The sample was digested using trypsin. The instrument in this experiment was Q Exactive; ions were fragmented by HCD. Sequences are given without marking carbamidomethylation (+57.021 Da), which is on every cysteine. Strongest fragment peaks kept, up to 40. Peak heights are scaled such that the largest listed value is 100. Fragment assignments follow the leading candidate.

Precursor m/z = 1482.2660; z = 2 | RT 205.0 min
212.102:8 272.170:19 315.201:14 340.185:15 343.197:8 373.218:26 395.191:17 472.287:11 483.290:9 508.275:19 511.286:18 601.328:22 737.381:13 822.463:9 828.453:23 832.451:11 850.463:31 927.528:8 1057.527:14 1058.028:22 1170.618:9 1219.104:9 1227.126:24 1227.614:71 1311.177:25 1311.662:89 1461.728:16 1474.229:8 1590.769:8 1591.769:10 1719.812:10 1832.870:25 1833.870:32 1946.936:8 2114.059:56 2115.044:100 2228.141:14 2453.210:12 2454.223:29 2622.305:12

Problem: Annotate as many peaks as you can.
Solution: [(212.102, "b3-H2O"), (272.170, "y2"), (315.201, "a4"), (340.185, "int. PEL"), (343.197, "b4"), (373.218, "y3"), (395.191, "int. PAPE"), (472.287, "y4"), (483.290, "a6"), (508.275, "int. PAPEL"), (511.286, "b6"), (601.328, "y5"), (737.381, "b8"), (828.453, "y7"), (832.451, "b9-H2O"), (850.463, "b9"), (927.528, "y8"), (1057.527, "y19++"), (1058.028, "y19++ isotope"), (1170.618, "y10"), (1461.728, "y13"), (1590.769, "y14"), (1591.769, "y14 isotope"), (1832.870, "y16"), (1833.870, "y16 isotope"), (2114.059, "y19"), (2453.210, "y22"), (2454.223, "y22 isotope")]

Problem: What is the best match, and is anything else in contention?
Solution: ATGLPAPELPAINQEGSFNEVNIEVTPR (prob. 0.90)

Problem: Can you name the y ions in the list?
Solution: y2, y3, y4, y5, y7, y8, y10, y13, y14, y16, y19 and y22.

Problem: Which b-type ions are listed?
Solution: b4, b6, b8 and b9.